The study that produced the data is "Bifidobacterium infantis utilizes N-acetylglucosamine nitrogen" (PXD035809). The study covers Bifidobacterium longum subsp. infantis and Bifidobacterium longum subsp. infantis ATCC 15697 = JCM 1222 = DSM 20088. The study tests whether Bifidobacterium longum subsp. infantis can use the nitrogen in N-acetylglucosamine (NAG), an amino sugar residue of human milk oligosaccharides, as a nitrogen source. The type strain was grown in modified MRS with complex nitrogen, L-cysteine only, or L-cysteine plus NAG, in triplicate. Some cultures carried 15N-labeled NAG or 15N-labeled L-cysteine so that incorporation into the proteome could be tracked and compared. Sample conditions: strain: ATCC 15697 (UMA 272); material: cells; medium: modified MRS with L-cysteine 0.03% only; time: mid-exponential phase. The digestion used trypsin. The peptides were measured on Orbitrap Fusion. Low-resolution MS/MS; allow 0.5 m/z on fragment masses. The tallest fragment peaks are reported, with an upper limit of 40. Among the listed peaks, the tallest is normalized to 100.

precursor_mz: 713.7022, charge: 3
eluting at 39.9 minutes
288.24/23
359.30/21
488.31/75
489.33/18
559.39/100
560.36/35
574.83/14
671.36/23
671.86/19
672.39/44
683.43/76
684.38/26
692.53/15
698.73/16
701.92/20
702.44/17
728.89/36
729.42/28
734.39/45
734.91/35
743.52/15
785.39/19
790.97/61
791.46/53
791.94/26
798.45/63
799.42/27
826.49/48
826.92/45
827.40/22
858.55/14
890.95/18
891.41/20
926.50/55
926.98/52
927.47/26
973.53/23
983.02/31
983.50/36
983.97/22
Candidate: LAAEQGIDPGTLDDALAEALR
Assignment confidence: 99%
Calculated monoisotopic mass: 2138.0855 Da; Error: -0.4 ppm; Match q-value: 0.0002; Precursor neutral mass: 2138.085 Da; Order taken from the database: L1-G6, P9-L12
Assignments:
ion	m/z
y2	288.24
y3	359.30
y4	488.31
y4 isotope	489.33
y5	559.39
y5 isotope	560.36
b12-H2O 2+	574.83
y13 2+	671.36
y6	672.39
b7	683.43
b7 isotope	684.38
b14 2+	698.73
y14 2+	728.89
b15 2+	734.39
y7	743.52
y15 2+	785.39
b16 2+	790.97
b8	798.45
b8 isotope	799.42
b17 2+	826.49
y8	858.55
b18 2+	891.41
b19 2+	926.50
y9	973.53
b20 2+	983.02